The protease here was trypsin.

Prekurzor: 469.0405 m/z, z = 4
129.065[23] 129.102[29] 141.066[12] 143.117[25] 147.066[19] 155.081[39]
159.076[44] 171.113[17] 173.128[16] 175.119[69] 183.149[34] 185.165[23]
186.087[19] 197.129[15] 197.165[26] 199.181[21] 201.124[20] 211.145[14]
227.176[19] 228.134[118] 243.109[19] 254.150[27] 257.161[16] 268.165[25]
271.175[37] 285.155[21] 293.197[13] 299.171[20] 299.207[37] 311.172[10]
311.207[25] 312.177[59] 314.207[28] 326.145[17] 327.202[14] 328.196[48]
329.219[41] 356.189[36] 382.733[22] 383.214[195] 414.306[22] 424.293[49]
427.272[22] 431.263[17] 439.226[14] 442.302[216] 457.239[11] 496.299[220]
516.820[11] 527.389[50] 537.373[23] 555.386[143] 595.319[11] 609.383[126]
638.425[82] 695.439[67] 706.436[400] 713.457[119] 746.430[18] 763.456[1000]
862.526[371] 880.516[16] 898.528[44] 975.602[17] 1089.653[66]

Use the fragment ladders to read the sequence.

Neutral mass 1872.133 Da (precursor m/z 469.0405, 4+).

y ladder as read from the C-terminus, with water plus a proton (19.018) as the base:
y1 175.119: +156.101 = R
y2 312.177: +137.058 = H
y3 383.214: +71.037 = A
y4 496.299: +113.085 = L/I
y5 609.383: +113.084 = L/I
y6 706.436: +97.053 = P
y7 763.456: +57.020 = G
y8 862.526: +99.070 = V
y9 975.602: +113.076 = L/I
y 1089.653: +114.051 = tentatively N, or G + G
Delta (MH+ - last y): 783.49 = a gap, left open

We read the b series from the N-terminus, starting from a proton (1.007):
b 329.219: +328.212 = a gap, left open
b 442.302: +113.083 = L/I
b 555.386: +113.084 = L/I
b 713.457: +158.071 = possibly A + S, or G + T (order not shown)
b 898.528: +185.071 = possibly A + N, or G + Q (order not shown)

Between the cleavages of b 713.457 and y 1089.653, by the precursor mass: 71.04 = A

The steps fix <328.212>LL<158.071>A<114.051>LVGPLLAHR, where a mass stands for residues that they leave open. Each L may be isoleucine.

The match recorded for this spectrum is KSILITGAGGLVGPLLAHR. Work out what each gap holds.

KSI weighs 328.211, for the gap of 328.212.
TG weighs 158.069, for the gap of 158.071.
GG weighs 114.043, for the gap of 114.051.
Whole peptide: calculated 1872.131 Da, measured 1872.133.

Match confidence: 99%
Peak assignments: 175.12 y1, 312.18 y2, 383.21 y3, 496.30 y4, 609.38 y5, 706.44 y6, 763.46 y7, 862.53 y8, 975.60 y9, 516.82 y10++, 1089.65 y11, 329.22 b3, 442.30 b4, 555.39 b5, 713.46 b7, 898.53 b10, 746.43 y7-NH3, 311.21 b3-H2O, 424.29 b4-H2O, 537.37 b5-H2O, 638.43 b6-H2O, 695.44 b7-H2O, 414.31 a4, 527.39 a5, 129.07 int GA, 141.07 int TG-H2O, 143.12 int GL-CO, 155.08 int GP, 159.08 int TG, 171.11 int GL, 173.13 int SI-CO, 183.15 int PL-CO, 186.09 int GAG, 199.18 int IL-CO, 201.12 int SI, 211.15 int PL, 227.18 int IL, 228.13 int GGL, 243.11 int GAGG, 254.15 int VGP, 268.17 int GPL, 299.17 int AGGL, 314.21 int SIL, 327.20 int GGLV